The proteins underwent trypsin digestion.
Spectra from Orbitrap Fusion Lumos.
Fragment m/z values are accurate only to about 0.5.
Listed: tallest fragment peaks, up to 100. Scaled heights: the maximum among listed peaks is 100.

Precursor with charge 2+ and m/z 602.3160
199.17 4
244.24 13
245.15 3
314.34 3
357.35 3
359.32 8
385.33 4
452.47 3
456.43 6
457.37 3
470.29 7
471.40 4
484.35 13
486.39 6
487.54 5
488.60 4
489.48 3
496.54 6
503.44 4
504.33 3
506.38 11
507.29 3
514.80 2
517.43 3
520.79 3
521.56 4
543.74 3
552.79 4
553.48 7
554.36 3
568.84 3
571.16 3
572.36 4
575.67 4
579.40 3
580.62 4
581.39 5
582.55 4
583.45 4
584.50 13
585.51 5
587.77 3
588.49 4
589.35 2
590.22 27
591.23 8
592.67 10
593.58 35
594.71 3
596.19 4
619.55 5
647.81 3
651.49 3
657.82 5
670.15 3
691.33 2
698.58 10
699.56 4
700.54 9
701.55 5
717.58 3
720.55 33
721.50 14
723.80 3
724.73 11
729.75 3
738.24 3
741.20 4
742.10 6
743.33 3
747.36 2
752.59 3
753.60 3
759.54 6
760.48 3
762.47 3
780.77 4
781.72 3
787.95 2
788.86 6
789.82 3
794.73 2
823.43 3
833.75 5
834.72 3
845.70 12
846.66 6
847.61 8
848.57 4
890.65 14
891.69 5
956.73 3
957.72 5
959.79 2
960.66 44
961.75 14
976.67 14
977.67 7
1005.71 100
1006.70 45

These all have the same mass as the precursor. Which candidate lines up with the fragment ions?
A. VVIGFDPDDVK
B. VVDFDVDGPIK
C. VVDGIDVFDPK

C, sequence VVDGIDVFDPK.

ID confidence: almost certain
What each peak is: y9+ (1005.71), y9+ isotope (1006.70), b9+ (960.66), parent-H2O++ (593.58), y6+ (720.55), y6+ isotope (721.50), b9+ isotope (961.75), y8+ (890.65), y2+ (244.24), b5+ (484.35), b8+ (845.70), y4+ (506.38), b7+ (698.58), y3+ (359.32), b8+ isotope (846.66), y8+ isotope (891.69), b7+ isotope (699.56), y4+ isotope (507.29), b3+ (314.34)